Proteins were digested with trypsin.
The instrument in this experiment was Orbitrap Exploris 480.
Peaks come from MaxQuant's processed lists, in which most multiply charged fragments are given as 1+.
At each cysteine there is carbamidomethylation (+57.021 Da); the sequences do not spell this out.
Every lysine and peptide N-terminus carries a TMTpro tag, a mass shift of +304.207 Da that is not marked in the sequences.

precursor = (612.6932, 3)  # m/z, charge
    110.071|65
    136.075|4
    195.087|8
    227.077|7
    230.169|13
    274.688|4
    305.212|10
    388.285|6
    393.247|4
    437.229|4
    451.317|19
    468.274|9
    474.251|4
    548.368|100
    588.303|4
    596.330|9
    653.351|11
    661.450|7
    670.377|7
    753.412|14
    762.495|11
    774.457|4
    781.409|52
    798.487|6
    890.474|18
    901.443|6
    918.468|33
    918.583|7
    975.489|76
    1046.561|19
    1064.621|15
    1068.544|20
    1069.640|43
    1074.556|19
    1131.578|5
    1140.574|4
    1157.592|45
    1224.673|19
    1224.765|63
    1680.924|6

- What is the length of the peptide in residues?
  11 residues.

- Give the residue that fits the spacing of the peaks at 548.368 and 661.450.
  The gap equals 113.082 and corresponds to leucine or isoleucine (L/I), which has a residue mass of 113.084.

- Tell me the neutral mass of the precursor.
  The m/z less the proton mass (1.00728), all multiplied by 3, is 1835.058 Da.

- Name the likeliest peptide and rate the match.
  YQGQHGVTLPK (secure, 99%)

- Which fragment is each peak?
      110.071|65 imm. H
    136.075|4 imm. Y
    195.087|8 int(HG)
    227.077|7 n/a
    230.169|13 n/a
    274.688|4 y2^2
    305.212|10 intact tag
    388.285|6 n/a
    393.247|4 n/a
    437.229|4 n/a
    451.317|19 y1
    468.274|9 b1
    474.251|4 n/a
    548.368|100 y2
    588.303|4 b8^2
    596.330|9 b2
    653.351|11 b3
    661.450|7 y3
    670.377|7 n/a
    753.412|14 a4
    762.495|11 y4
    774.457|4 n/a
    781.409|52 b4
    798.487|6 n/a
    890.474|18 a5
    901.443|6 b5-NH3
    918.468|33 b5
    918.583|7 y6
    975.489|76 b6
    1046.561|19 a7
    1064.621|15 n/a
    1068.544|20 n/a
    1069.640|43 n/a
    1074.556|19 b7
    1131.578|5 n/a
    1140.574|4 n/a
    1157.592|45 b8-H2O
    1224.673|19 n/a
    1224.765|63 n/a
    1680.924|6 n/a

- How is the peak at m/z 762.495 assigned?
  The peak at m/z 762.495 comes from y4, that is, the last 4 residues (TLPK), charge 1+.

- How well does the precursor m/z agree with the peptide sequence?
  The calculated m/z comes out at 612.6923, for an error of +1.5 ppm.

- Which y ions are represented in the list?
  y1, y2, y3, y4 and y6.